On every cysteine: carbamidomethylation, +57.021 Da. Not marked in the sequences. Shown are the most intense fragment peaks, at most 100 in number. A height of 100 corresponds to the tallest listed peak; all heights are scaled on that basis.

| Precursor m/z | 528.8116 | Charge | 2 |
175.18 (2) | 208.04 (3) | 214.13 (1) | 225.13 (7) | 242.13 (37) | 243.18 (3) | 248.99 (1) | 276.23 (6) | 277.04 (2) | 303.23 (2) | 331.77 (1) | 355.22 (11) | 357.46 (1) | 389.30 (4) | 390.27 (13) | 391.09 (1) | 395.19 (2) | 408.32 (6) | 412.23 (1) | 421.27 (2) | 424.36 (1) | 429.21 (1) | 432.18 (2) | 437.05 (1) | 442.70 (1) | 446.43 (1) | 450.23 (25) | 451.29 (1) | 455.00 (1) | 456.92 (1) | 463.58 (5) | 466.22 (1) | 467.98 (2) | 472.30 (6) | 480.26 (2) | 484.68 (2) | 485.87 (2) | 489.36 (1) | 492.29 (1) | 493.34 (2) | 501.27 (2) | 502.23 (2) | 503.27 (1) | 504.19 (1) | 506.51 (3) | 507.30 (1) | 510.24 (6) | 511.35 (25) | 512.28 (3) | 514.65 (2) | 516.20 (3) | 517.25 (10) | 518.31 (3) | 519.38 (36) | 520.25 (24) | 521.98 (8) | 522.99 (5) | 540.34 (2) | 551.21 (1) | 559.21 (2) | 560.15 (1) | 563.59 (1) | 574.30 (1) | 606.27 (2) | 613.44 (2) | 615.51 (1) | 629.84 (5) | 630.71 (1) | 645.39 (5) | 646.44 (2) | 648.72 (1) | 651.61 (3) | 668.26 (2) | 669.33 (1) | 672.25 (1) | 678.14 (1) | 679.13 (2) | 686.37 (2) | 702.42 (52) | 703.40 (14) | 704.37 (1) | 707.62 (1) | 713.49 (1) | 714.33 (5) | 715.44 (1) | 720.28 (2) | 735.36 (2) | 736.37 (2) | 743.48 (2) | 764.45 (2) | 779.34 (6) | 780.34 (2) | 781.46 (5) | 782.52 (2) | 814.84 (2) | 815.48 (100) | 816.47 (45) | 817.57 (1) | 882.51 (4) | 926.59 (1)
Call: LQIGQQITR
How sure: 99%
Modifications: none; Monoisotopic mass: 1055.6087 Da; Precursor mass error: -0.1 ppm; Share of listed intensity explained: 61%; Bond coverage: 8 of 8; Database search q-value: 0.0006; Residues whose order the peaks leave open: none
Fragment annotation: b(2)-NH3 = 225.13, b(2) = 242.13, y(2) = 276.23, b(3) = 355.22, y(3) = 389.30, b(4)-NH3 = 395.19, y(7)++ = 408.32, y(8)++ = 472.30, y(4) = 517.25, y(4) isotope = 518.31, precursor-H2O++ = 519.38, b(5) = 540.34, y(5) = 645.39, y(5) isotope = 646.44, b(6) = 668.26, b(6) isotope = 669.33, y(6) = 702.42, y(6) isotope = 703.40, b(7)-NH3 = 764.45, b(7) = 781.46, b(7) isotope = 782.52, y(7) = 815.48, y(7) isotope = 816.47, b(8) = 882.51

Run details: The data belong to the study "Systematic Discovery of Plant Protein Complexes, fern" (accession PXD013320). The analysed material came from Ceratopteris richardii. Sample details: run type: fraction series; material: frond extract; extract: native extract, size exclusion chromatography. The proteins had been digested by trypsin. Instrument | Orbitrap Fusion. Fragments were measured at unit resolution, so match them within 0.5 m/z.